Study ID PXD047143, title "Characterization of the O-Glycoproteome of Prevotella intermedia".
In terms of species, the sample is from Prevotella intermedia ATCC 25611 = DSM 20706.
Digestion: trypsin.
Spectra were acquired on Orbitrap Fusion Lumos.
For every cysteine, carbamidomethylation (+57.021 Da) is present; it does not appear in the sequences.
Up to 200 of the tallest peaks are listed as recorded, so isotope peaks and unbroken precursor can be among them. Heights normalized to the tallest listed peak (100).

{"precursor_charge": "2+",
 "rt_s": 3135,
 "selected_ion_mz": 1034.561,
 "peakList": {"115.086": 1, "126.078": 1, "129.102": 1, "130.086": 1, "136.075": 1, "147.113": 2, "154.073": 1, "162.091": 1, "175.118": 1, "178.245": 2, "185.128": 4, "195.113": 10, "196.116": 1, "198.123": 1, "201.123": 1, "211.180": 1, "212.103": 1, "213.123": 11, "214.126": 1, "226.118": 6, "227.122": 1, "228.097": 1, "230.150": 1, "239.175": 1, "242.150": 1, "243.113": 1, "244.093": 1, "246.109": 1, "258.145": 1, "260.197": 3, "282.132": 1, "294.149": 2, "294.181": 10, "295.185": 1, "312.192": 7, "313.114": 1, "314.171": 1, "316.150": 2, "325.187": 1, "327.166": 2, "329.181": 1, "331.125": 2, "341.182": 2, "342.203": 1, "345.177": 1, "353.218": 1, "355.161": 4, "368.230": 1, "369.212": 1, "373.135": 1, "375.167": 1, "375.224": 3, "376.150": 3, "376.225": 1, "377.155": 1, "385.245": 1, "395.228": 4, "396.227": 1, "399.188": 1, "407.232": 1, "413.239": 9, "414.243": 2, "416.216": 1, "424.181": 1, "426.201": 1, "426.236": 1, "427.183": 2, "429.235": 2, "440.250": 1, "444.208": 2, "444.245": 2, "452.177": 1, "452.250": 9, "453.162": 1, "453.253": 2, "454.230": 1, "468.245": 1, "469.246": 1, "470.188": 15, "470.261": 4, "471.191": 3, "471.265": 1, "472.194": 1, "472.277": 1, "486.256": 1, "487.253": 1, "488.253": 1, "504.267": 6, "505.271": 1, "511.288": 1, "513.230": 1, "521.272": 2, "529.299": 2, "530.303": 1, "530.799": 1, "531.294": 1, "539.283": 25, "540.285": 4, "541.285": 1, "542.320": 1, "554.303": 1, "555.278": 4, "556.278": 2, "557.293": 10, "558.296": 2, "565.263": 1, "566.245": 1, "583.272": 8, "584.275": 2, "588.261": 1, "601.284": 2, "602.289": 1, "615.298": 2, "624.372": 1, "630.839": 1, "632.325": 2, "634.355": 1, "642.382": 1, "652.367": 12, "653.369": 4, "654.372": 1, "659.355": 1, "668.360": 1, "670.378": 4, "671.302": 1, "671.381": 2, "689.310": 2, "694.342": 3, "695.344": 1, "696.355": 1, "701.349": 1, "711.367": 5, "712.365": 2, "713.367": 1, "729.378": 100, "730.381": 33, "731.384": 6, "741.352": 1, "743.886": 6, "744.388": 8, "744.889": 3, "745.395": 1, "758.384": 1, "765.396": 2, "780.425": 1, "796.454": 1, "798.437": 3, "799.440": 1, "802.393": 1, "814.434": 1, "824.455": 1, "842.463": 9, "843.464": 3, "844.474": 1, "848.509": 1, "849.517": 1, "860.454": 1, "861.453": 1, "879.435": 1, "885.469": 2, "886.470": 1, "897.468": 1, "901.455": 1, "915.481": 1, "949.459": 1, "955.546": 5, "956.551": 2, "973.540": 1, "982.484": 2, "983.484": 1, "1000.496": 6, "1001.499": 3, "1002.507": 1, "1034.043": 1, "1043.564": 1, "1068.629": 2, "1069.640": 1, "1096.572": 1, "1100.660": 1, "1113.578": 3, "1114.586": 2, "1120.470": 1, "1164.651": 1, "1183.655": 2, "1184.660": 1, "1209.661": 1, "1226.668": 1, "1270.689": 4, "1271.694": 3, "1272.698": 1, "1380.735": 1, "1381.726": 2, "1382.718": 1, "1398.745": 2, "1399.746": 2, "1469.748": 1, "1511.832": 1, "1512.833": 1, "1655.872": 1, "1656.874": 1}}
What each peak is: 147.113 is y1 +K | 260.197 is y2 +L | 375.224 is y3 +D | 504.267 is y4 +E | 632.325 is y5 +Q | 729.378 is y6 +P | 842.463 is y7 +I | 955.546 is y8 +L | 1068.629 is y9 +I | 1183.655 is y10 +D | 1270.689 is y11 +S | 1398.745 is y12 +Q | 1511.832 is y13 +I | 1655.872 is y15 +GS | 213.123 is b2 +(+26)-VS | 312.192 is b3 +V | 413.239 is b4 +T | 470.261 is b5 +G | 557.293 is b6 +S | 670.378 is b7 +I | 798.437 is b8 +Q | 885.469 is b9 +S | 1000.496 is b10 +D | 1113.578 is b11 +I | 1226.668 is b12 +L | 129.102 is y1-H2O | 130.086 is y1-NH3 | 486.256 is y4-H2O | 615.298 is y5-NH3 | 711.367 is y6-H2O | 824.455 is y7-H2O | 1380.735 is y12-H2O | 1381.726 is y12-NH3 | 195.113 is b2-H2O | 294.181 is b3-H2O | 395.228 is b4-H2O | 452.250 is b5-H2O | 539.283 is b6-H2O | 652.367 is b7-H2O | 780.425 is b8-H2O | 982.484 is b10-H2O | 185.128 is a2 | 385.245 is a4 | 529.299 is a6 | 642.382 is a7 | 198.123 is int PQ-CO | 201.123 is int VT | 226.118 is int PQ | 228.097 is int TGS-H2O | 242.150 is int IQ | 246.109 is int TGS | 258.145 is int VTG | 313.114 is int QSD-H2O | 316.150 is int SDI | 329.181 is int SIQ | 331.125 is int QSD | 342.203 is int DIL | 345.177 is int SVTG | 355.161 is int PQE | 373.135 is int QED | 416.216 is int SIQS | 429.235 is int SDIL | 444.208 is int IQSD | 468.245 is int IPQE | 470.188 is int PQED | 583.272 is int PQEDL | 196.116 is b2-H2O M+1 | 214.126 is b2 M+1 | 227.122 is int PQ M+1 | 295.185 is b3-H2O M+1 | 376.225 is y3 M+1 | 414.243 is b4 M+1 | 453.253 is b5-H2O M+1 | 471.191 is int PQED M+1 | 471.265 is b5 M+1 | 472.194 is int PQED M+2 | 505.271 is y4 M+1 | 530.303 is a6 M+1 | 540.285 is b6-H2O M+1 | 541.285 is b6-H2O M+2 | 558.296 is b6 M+1 | 584.275 is int PQEDL M+1 | 653.369 is b7-H2O M+1 | 654.372 is b7-H2O M+2 | 671.381 is b7 M+1 | 712.365 is y6-H2O M+1 | 713.367 is y6-H2O M+2 | 730.381 is y6 M+1 | 731.384 is y6 M+2 | 799.440 is b8 M+1 | 843.464 is y7 M+1 | 844.474 is y7 M+2 | 886.470 is b9 M+1 | 956.551 is y8 M+1 | 983.484 is b10-H2O M+1 | 1001.499 is b10 M+1 | 1002.507 is b10 M+2 | 1069.640 is y9 M+1 | 1114.586 is b11 M+1 | 1184.660 is y10 M+1 | 1271.694 is y11 M+1 | 1272.698 is y11 M+2 | 1382.718 is y12-NH3 M+1 | 1399.746 is y12 M+1 | 1512.833 is y13 M+1 | 1656.874 is y15 M+1
Likeliest peptide: (+26)-VSVTGSIQSDILIPQEDLK
Estimated confidence: good, 85%
Modifications: an acetaldehyde adduct on the N-terminus
Calculated monoisotopic mass: 2067.1100 Da
Matched intensity: 79%
Bond coverage: 17 of 18
Observed mass: 2067.107 Da
Residues whose order the peaks leave open: V1-S2